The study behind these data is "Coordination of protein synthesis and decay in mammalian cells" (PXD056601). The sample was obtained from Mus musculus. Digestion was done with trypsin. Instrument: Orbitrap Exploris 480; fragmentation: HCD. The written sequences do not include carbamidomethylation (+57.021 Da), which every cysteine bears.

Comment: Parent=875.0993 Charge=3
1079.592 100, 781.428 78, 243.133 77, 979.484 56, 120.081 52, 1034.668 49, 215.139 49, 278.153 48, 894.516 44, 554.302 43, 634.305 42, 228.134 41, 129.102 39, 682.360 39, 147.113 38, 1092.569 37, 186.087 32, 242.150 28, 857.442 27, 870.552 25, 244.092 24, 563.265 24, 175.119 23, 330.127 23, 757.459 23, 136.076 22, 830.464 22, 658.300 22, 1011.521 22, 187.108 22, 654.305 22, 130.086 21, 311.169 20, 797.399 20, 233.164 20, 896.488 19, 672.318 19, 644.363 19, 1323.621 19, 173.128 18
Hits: {"IELNDSINENSDTVGQIVQYIMK": "very likely"}
PTMs: none
Formula: C112H183N29O41S
Monoisotopic mass: 2622.2847 Da
From protein: RELT-like protein 1 (Rell1, Q8K2J7)
Location: 105-127
Precursor neutral mass: 2622.276 Da
Peak annotations:
| m/z | ion |
|---|---|
| 129.102 | y1-H2O |
| 130.086 | y1-NH3 |
| 136.076 | immonium Y |
| 147.113 | y1 |
| 186.087 | int. GQ |
| 215.139 | a2 |
| 228.134 | int. LN |
| 242.150 | int. QI |
| 243.133 | b2 |
| 244.092 | int. NE |
| 278.153 | y2 |
| 554.302 | y4 |
| 654.305 | b6-H2O |
| 672.318 | b6 |
| 682.360 | y5 |
| 781.428 | y6 |
| 894.516 | y7 |
| 1079.592 | y9 |